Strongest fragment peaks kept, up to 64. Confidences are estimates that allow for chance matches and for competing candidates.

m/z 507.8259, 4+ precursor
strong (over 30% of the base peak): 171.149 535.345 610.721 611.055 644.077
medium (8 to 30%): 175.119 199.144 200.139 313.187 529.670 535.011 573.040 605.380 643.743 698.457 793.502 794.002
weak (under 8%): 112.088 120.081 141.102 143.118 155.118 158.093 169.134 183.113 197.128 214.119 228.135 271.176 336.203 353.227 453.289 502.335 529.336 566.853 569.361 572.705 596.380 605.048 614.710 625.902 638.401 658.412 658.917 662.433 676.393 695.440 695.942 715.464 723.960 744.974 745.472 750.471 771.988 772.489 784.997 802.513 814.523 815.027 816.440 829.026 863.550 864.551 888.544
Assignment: VVNIPVRIPVSRPVLTLR (confidence 99%)
Modified residues: none
Error: +0.7 ppm
Share of listed intensity explained: 76%
Backbone bonds with an ion: 9 of 17
Protein: Fc receptor-like protein 2 (FCRL2, Q96LA5)
Taxon: Homo sapiens
Neutral mass: 2027.274 Da
Interpreted peaks:
| m/z | ion |
|---|---|
| 112.088 | immonium R-NH3 |
| 158.093 | y1-NH3+ |
| 169.134 | PV-CO internal |
| 171.149 | a2+ |
| 175.119 | y1+ |
| 197.128 | PV internal |
| 199.144 | b2+ |
| 200.139 | NI-CO internal |
| 214.119 | VN internal |
| 228.135 | NI internal |
| 271.176 | y2-NH3+ |
| 313.187 | b3+ |
| 353.227 | PVR internal |
| 502.335 | y4+ |
| 535.011 | y14+++ |
| 535.345 | b10-H2O++ |
| 569.361 | y10++ |
| 572.705 | y15+++ |
| 573.040 | y15+++ iso1 |
| 610.721 | y16+++ |
| 611.055 | y16+++ iso1 |
| 625.902 | y11++ |
| 643.743 | y17+++ |
| 662.433 | PVRIPV internal |
| 695.440 | y12-NH3++ |
| 695.942 | y12-NH3++ iso1 |
| 698.457 | y6+ |
| 744.974 | y13-NH3++ |
| 745.472 | y13-NH3++ iso1 |
| 793.502 | y14-NH3++ |
| 794.002 | y14-NH3++ iso1 |

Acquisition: Sample organism: Homo sapiens. The protease used was trypsin. Note that fragmentation was by HCD.